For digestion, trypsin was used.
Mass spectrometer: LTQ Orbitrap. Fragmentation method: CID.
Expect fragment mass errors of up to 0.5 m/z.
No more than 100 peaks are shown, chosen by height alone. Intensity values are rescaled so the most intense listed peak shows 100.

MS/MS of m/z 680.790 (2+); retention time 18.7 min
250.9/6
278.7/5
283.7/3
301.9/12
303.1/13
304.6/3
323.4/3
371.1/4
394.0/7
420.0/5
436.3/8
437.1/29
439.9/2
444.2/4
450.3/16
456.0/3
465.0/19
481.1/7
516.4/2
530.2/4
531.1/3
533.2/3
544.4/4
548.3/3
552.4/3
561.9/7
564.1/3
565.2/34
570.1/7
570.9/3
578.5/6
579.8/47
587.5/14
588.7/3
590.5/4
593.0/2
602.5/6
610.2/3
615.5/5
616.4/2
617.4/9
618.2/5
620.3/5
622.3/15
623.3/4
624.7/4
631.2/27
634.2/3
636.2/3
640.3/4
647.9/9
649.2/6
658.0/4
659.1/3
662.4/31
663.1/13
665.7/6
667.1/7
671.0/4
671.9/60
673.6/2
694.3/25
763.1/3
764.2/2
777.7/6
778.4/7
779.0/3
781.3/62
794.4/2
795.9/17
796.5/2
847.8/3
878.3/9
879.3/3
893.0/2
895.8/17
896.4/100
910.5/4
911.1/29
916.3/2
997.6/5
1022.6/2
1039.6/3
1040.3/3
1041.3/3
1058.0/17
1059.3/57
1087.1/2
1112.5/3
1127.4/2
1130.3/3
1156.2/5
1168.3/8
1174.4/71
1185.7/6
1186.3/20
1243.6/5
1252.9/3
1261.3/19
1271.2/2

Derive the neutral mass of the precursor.
With 1.00728 as the proton mass, (m/z − 1.00728) × 2 = 1359.565 Da.

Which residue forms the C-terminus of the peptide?
R, arginine.

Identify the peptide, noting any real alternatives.
#1 VSDYDSEDFQR: 0.99

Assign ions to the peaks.
  303.1 y2
  450.3 y3
  565.2 y4
  694.3 y5
  781.3 y6
  896.4 y7
  1059.3 y8
  1174.4 y9
  587.5 y9^2
  1261.3 y10
  631.2 y10^2
  301.9 b3
  465.0 b4
  579.8 b5
  667.1 b6
  911.1 b8
  1186.3 b10
  878.3 y7-H2O
  1156.2 y9-H2O
  622.3 y10-H2O^2
  649.2 b6-H2O
  1040.3 b9-H2O
  1168.3 b10-H2O
  437.1 a4
  671.9 parent-H2O^2

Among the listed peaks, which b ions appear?
b3, b4, b5, b6, b8 and b10.

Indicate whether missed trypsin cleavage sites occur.
No site was missed.

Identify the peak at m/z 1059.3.
m/z 1059.3: y8, the last 8 residues (YDSEDFQR), charge 1+.